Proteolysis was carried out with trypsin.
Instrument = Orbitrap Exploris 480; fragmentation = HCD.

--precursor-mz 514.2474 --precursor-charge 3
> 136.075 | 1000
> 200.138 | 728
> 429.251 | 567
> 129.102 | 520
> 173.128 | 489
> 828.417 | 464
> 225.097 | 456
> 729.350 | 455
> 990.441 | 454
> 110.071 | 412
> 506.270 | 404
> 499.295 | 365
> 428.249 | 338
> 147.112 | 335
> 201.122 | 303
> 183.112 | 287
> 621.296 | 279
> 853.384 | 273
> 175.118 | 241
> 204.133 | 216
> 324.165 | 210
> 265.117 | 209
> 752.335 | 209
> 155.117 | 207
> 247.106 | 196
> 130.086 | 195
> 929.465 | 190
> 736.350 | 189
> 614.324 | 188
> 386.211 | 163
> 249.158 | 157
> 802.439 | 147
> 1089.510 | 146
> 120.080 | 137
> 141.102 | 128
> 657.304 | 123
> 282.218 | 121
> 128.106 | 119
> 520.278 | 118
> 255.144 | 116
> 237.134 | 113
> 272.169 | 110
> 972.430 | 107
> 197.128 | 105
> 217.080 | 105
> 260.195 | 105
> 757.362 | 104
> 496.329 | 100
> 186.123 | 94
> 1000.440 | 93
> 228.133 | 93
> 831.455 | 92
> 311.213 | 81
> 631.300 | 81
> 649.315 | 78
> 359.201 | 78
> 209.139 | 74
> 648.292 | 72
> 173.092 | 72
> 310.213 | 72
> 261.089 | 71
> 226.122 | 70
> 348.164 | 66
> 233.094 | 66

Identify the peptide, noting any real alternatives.
NISHVHTMDFSPR (0.99)

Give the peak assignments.
imm. H 110.071; imm. F 120.080; y1+ 175.118; a2+ 200.138; b2+ 228.133; y2-NH3+ 255.144; y2+ 272.169; internal-SHV 324.165; y3+ 359.201; y4+ 506.270; y5+ 621.296; y11-H2O++ 648.292; y11++ 657.304; y6+ 752.335; y7+ 853.384; y8-H2O+ 972.430; y8+ 990.441; y9+ 1089.510
Likely also present: VTVDDLPNR/2 at m/z 514.77, with b2+ 201.122; y3+ 386.211; y4+ 499.295; y5+ 614.324; y6+ 729.350; y7+ 828.417; y8+ 929.465